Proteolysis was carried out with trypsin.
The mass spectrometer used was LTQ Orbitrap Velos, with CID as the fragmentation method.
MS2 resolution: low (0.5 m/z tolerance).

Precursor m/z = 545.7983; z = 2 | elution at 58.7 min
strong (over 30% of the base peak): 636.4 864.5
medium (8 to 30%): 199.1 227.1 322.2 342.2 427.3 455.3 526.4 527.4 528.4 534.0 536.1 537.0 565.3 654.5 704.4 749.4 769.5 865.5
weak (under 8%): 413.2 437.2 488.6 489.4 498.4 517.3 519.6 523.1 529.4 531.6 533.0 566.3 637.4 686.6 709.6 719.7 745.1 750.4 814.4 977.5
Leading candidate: IIDLAQDFR (prob. 99%)
Modified residues: none; Chemical formula: C49H79N13O15; Precursor error: +0.2 ppm; Explained intensity: 73%; Bond coverage: 7 of 8; Precursor neutral mass: 1089.582 Da; Order taken from the database: F8-R9
Fragment matches:
- a2, 199.1
- b2, 227.1
- y2, 322.2
- b3, 342.2
- a4, 427.3
- y3, 437.2
- b4, 455.3
- y8^2+, 489.4
- a5, 498.4
- b5, 526.4
- p-H2O^2+, 537.0
- y4, 565.3
- y4 iso1, 566.3
- y5, 636.4
- b6, 654.5
- y6, 749.4
- y6 iso1, 750.4
- b7, 769.5
- y7, 864.5
- y7 iso1, 865.5
- y8, 977.5